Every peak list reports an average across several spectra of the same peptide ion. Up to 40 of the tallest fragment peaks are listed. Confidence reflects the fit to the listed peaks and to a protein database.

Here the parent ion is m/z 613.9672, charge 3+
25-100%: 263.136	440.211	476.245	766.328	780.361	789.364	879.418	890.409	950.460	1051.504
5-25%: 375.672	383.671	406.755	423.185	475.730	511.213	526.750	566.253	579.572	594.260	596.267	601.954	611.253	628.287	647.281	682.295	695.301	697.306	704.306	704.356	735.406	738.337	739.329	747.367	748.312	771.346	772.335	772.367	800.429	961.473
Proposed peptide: GHNGEVTAIATPIDNSPF
Confidence: 0.90
Close rivals: none close
Modifications: none; Formula: C80H122N22O28; Monoisotopic mass: 1838.8799 Da; Share of listed intensity explained: 64%; Cleavages seen: 7 of 17; Stretches of unproven order: G1-V6, P12-S16, P17-F18
Fragment matches:
263.136,y2
789.364,y7
890.409,y8
594.260,b6
695.301,b7
766.328,b8
383.671,b8++
879.418,b9
440.211,b9++
950.460,b10
475.730,b10++
1051.504,b11
771.346,y7-H2O
772.335,y7-NH3
748.312,b8-H2O
780.361,b16-H2O++
566.253,a6
738.337,a8
739.329,a8 M+1

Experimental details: Sample organism: Zea mays. The fragmentation method was CID.